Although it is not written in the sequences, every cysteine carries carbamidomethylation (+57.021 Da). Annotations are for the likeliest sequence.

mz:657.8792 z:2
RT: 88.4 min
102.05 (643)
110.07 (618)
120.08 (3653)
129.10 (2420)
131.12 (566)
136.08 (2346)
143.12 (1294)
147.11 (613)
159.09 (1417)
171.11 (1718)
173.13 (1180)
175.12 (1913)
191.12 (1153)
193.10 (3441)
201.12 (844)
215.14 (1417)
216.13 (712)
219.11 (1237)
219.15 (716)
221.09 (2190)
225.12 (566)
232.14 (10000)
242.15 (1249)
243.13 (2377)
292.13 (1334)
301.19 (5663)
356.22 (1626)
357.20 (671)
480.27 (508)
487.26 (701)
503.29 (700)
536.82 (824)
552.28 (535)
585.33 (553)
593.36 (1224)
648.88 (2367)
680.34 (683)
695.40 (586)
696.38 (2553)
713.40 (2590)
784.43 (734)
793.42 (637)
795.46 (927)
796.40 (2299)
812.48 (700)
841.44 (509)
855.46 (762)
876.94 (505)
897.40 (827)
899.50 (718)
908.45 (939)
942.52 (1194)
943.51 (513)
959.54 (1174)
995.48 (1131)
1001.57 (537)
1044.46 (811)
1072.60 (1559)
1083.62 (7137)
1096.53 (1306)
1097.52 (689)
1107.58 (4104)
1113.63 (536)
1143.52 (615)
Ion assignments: 102.05 (a1), 120.08 (F immonium), 175.12 (y1), 215.14 (a2), 225.12 (b2-H2O), 232.14 (y2), 243.13 (b2), 356.22 (b3), 357.20 (y6 2+), 480.27 (y8 2+), 503.29 (b4), 536.82 (y9 2+), 593.36 (y10 2+), 648.88 (precursor-H2O 2+), 695.40 (y6-H2O), 696.38 (y6-NH3), 713.40 (y6), 795.46 (y7-NH3), 812.48 (b7), 942.52 (y8-NH3), 959.54 (y8), 1083.62 (b9)
Top candidate: ELIFVPLRDGR
Confidence: secure, 99%
Alternatives: none close
Chemical formula: C60H99N17O16 | Monoisotopic mass: 1313.7456 Da | Precursor error: -1.3 ppm | Intensity explained: 46% | Backbone bonds with an ion: 8 of 10 | Neutral mass: 1313.744 Da | Residues whose order the peaks leave open: P6-L7, R8-D9

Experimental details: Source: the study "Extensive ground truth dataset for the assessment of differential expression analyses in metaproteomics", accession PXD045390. Digest: trypsin. The peptide ions were fragmented by HCD; the mass spectrometer was Orbitrap Exploris 480.